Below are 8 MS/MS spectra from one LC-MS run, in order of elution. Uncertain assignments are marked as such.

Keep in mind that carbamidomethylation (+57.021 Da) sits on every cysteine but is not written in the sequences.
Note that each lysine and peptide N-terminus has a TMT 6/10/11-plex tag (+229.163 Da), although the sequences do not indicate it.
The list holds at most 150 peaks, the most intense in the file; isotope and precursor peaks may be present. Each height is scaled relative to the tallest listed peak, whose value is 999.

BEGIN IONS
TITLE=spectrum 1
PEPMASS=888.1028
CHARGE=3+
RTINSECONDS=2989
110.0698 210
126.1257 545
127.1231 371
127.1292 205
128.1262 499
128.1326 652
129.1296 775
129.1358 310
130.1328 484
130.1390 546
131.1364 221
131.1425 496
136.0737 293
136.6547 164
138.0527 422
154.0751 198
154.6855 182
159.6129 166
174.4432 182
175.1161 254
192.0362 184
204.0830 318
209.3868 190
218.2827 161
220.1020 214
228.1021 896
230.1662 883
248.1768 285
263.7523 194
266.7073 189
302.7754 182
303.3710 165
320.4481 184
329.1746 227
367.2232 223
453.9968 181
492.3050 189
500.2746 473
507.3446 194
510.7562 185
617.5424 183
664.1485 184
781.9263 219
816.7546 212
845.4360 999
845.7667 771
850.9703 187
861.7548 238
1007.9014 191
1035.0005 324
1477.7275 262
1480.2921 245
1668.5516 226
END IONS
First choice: no confident match

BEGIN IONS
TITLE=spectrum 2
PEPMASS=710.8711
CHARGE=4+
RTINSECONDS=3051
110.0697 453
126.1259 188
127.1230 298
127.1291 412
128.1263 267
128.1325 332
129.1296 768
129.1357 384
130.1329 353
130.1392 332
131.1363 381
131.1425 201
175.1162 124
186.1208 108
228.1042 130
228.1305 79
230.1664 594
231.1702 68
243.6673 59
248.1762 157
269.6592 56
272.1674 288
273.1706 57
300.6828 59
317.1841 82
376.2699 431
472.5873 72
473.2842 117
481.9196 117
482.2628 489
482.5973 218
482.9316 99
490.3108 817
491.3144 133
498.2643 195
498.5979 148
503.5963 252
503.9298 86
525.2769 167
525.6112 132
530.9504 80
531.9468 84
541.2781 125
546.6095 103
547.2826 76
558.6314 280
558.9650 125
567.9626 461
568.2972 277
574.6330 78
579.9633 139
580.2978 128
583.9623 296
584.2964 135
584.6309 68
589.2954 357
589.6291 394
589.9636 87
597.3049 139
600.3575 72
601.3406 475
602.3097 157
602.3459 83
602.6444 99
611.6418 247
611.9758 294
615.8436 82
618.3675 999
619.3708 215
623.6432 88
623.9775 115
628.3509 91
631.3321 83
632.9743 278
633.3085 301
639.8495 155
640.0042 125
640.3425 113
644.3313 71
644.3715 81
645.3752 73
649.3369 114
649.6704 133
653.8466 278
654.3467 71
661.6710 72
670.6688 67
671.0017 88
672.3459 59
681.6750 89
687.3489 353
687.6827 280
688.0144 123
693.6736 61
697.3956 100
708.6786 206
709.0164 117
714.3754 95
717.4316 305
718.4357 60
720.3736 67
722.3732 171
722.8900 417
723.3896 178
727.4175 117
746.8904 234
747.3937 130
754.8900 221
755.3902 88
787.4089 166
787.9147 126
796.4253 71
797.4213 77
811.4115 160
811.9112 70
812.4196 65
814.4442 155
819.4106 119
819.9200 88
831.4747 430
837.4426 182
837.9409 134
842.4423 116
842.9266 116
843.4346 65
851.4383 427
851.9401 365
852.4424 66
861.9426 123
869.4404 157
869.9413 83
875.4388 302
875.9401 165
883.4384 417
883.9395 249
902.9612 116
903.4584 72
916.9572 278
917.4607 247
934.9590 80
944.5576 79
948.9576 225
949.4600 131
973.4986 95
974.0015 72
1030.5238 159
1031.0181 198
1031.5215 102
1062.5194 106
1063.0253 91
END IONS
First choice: GRMSMKEVDEQM(+15.99)LNVQNK
ID confidence: moderate
Other possibilities: GRMSM(+15.99)KEVDEQMLNVQNK (very weak); GRM(+15.99)SMKEVDEQMLNVQNK (very weak)
The doubt is over which residue is modified.
Fragment ions (best match):
| m/z | ion |
|---|---|
| 618.3675 | y3 |
| 490.3108 | y2 |
| 129.1296 | reporter ion |
| 230.1664 | whole tag |
| 601.3406 | y3-17 |
| 376.2699 | y1 |
| 831.4747 | y5 |
| 127.1291 | reporter ion |
| 129.1357 | reporter ion |
| 131.1363 | reporter ion |
| 130.1329 | reporter ion |
| 128.1325 | reporter ion |
| 130.1392 | reporter ion |
| 717.4316 | y4 |
| 875.4388 | b11^2 |
| 633.3085 | b12^3 isotope |
| 127.1230 | reporter ion |
| 583.9623 | b11^3 |
| 632.9743 | b12^3 |
| 128.1263 | reporter ion |
| 746.8904 | b9^2 |
| 948.9576 | b12^2 |
| 619.3708 | y3 isotope |
| 708.6786 | b14^3 |
| 131.1425 | reporter ion |
| 498.2643 | b9^3 |
| 126.1259 | reporter ion |
| 875.9401 | b11^2 isotope |
| 811.4115 | b10^2 |
| 639.8495 | b7^2 |
| 814.4442 | y5-17 |
| 498.5979 | b9^3 isotope |
| 584.2964 | b11^3 isotope |
| 491.3144 | y2 isotope |
| 949.4600 | b12^2 isotope |
| 747.3937 | b9^2 isotope |
| 541.2781 | b10^3 |
| 709.0164 | b14^3 isotope |
| 473.2842 | y2-17 |
| 1062.5194 | b14^2 |
| 1063.0253 | b14^2 isotope |
| 671.0017 | b13^3 isotope |
| 631.3321 | b7-17^2 |
| 602.3459 | y3-17 isotope |
| 944.5576 | y6 |
| 600.3575 | y3-18 |
| 644.3313 | b4-17 |
| 811.9112 | b10^2 isotope |
| 584.6309 | b11^3 2nd isotope |
| 231.1702 | whole tag isotope |
| 670.6688 | b13^3 |
| 812.4196 | b10^2 2nd isotope |
| 718.4357 | y4 isotope |

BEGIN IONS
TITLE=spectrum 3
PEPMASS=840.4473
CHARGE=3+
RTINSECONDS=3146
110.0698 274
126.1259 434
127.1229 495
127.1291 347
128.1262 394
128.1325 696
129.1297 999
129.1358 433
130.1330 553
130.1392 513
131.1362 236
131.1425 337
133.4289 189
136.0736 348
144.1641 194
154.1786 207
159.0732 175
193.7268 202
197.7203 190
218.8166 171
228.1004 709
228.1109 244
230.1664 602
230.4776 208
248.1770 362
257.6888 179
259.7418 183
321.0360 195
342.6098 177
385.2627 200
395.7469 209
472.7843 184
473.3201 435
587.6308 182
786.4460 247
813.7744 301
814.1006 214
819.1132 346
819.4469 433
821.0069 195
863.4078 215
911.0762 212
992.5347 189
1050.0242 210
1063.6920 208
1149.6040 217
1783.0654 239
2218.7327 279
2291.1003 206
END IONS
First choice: unassigned

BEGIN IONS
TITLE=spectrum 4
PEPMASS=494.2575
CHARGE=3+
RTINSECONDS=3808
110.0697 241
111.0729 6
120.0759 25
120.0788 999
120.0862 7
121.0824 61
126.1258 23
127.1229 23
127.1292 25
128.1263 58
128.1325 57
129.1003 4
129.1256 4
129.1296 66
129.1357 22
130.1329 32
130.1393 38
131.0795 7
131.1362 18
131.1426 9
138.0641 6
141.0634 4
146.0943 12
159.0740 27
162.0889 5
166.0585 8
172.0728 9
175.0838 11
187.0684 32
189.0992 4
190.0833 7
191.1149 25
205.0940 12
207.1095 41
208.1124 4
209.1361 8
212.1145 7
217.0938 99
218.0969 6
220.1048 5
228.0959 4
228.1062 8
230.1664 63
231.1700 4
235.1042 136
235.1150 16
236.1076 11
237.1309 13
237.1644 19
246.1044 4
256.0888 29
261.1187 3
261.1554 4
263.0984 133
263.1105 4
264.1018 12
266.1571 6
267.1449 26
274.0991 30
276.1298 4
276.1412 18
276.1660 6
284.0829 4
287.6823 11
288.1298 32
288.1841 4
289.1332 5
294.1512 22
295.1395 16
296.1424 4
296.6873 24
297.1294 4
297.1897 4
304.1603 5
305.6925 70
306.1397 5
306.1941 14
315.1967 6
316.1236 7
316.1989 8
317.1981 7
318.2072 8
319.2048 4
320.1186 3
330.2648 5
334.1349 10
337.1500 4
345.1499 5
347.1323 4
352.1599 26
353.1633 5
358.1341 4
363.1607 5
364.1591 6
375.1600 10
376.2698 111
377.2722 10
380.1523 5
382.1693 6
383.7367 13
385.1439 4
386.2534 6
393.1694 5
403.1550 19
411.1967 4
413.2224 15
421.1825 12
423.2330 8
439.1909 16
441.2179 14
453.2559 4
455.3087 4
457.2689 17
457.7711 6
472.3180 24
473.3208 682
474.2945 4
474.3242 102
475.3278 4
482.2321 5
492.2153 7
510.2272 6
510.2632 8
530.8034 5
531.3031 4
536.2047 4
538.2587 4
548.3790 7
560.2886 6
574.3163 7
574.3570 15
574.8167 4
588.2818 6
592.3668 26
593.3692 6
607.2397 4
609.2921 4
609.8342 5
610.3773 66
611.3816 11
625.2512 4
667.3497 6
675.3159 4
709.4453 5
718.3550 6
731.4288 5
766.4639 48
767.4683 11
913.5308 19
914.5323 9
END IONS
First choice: no confident match

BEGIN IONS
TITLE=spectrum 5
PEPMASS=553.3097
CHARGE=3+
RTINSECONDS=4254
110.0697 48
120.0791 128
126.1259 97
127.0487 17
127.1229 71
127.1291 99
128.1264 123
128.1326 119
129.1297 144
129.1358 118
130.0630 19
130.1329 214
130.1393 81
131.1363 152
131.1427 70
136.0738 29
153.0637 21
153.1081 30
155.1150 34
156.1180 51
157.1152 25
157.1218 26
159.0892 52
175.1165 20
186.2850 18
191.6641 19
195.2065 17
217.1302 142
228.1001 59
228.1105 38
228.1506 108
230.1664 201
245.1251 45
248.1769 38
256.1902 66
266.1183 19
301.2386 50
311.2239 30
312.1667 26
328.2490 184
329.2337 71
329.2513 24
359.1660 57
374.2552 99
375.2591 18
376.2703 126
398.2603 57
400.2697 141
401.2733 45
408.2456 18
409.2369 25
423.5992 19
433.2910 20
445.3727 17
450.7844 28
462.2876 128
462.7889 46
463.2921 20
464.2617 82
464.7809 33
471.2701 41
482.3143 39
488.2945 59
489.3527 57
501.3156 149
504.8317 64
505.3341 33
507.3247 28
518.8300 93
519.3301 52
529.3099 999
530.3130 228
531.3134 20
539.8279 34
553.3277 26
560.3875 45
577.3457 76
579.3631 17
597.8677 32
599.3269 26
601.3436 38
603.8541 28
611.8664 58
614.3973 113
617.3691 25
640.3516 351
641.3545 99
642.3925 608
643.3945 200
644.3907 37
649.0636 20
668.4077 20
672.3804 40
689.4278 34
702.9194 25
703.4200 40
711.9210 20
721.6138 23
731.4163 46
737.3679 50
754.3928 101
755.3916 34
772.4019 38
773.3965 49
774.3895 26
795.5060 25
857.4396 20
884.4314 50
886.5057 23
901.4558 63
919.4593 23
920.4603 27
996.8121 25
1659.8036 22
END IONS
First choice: unidentified

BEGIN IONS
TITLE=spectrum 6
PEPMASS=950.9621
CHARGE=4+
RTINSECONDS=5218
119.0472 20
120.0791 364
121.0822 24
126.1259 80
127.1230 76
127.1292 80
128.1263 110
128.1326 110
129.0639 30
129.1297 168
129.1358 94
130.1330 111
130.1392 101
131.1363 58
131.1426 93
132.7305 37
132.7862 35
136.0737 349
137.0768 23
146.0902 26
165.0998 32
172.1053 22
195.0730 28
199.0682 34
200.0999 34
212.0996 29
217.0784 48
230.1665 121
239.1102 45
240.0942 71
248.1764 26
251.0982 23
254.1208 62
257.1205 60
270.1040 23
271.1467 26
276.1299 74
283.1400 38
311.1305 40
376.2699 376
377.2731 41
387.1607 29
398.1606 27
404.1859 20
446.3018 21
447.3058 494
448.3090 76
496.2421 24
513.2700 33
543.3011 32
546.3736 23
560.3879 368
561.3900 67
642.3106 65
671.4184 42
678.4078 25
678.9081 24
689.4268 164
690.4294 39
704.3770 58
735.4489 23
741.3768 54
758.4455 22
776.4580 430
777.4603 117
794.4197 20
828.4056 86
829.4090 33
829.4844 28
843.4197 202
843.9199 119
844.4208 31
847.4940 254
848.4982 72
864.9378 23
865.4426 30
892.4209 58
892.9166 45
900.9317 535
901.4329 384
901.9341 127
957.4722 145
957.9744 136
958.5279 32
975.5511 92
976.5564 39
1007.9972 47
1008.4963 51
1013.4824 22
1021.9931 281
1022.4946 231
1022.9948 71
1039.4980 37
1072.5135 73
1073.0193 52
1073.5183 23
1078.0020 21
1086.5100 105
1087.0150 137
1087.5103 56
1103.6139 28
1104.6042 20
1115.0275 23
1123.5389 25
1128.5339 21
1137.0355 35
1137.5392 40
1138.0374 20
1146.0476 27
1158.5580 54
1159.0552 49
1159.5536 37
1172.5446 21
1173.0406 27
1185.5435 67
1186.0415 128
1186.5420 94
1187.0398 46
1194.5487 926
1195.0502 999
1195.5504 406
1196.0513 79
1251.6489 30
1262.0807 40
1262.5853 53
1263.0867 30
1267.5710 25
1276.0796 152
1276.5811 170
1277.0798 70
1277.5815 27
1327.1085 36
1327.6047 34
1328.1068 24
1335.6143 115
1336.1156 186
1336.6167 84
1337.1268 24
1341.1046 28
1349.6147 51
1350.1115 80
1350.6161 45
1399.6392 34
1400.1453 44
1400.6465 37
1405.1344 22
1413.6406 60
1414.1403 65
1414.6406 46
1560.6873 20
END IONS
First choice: unidentified

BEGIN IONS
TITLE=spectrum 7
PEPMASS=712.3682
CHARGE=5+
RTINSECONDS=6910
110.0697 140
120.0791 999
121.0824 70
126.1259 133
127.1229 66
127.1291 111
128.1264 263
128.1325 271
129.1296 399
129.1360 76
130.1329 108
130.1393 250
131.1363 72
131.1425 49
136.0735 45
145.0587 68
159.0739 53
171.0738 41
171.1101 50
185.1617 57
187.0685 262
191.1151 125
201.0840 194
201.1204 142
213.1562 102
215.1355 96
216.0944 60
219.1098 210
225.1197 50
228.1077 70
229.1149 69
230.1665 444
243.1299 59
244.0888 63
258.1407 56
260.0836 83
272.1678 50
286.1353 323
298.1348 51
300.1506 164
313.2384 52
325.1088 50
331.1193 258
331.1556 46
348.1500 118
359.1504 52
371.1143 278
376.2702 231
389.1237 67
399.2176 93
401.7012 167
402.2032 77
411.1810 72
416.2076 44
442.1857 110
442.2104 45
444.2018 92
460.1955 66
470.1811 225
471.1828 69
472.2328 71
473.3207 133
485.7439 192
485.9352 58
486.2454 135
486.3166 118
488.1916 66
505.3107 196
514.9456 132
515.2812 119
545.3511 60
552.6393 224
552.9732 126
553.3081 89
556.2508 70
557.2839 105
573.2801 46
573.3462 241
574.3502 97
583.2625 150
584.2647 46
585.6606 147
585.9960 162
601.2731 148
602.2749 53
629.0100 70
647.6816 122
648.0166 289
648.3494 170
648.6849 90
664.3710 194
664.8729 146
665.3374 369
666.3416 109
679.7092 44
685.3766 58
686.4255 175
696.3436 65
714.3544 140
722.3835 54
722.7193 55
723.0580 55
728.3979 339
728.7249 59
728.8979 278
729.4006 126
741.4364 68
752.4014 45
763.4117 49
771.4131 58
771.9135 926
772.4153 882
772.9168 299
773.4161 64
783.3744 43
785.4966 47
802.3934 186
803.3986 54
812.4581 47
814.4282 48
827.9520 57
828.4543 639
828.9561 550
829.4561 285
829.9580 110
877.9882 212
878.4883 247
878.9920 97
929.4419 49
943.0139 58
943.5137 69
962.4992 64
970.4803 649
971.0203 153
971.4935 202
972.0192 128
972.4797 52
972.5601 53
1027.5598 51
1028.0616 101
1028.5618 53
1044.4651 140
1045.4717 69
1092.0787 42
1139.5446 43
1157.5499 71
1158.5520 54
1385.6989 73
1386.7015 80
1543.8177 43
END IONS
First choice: unassigned

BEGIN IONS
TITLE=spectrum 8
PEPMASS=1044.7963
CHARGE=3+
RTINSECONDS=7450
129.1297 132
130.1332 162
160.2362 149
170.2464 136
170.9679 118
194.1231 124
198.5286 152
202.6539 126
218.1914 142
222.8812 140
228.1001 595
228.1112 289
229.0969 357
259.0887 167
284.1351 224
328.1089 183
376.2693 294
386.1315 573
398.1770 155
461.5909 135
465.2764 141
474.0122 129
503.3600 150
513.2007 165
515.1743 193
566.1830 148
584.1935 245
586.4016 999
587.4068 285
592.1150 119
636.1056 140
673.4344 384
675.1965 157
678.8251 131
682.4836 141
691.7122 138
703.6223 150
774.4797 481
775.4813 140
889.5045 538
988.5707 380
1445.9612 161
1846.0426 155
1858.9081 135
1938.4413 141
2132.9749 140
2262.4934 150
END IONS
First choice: no reliable match

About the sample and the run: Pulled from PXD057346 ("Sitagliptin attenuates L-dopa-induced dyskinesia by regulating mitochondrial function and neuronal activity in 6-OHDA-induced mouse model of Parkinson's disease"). Species sampled: Mus musculus. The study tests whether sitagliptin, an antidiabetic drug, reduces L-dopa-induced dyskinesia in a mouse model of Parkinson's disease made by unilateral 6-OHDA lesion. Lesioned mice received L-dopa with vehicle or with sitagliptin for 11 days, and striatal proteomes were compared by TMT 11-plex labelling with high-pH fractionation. Conditions of this sample: run type: fraction series; material: striatum; mixed conditions: vehicle + L-dopa and sitagliptin + L-dopa; fraction: fraction 07. Proteolytic enzyme: trypsin. How were the spectra acquired? On Orbitrap Exploris 240, using HCD.